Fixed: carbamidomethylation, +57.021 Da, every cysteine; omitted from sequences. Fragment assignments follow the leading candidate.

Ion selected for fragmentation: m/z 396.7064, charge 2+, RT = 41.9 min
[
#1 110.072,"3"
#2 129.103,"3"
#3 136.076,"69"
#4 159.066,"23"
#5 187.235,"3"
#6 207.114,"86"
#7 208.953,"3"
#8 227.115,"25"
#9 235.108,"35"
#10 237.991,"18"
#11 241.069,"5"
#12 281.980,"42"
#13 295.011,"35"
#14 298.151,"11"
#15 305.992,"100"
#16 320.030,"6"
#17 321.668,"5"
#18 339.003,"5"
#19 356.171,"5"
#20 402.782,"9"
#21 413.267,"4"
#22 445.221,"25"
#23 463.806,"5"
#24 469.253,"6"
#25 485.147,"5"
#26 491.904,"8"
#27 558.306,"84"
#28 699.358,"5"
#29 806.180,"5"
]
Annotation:
- 227.115: y(2)
- 298.151: y(3)
- 445.221: y(4)
- 558.306: y(5)
- 235.108: b(2)
- 207.114: a(2)
- 356.171: internal FAH
- 110.072: imm H
- 136.076: imm Y
Suggested sequence: AYLFAHA
Confidence in the match: fairly high, 95%
PTMs: none
Calculated mass: 791.3966 Da
Precursor mass error: +2.0 ppm
Share of listed intensity explained: 54%
Cleavages seen: 4 of 6
From protein: Pre-rRNA-processing protein TSR1 homolog (TSR1, Q2NL82)
Location: 251-257
Measured neutral mass: 791.398 Da
Residues whose order the peaks leave open: A1-Y2, H6-A7

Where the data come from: The sample was obtained from Homo sapiens. Acquired with HCD fragmentation.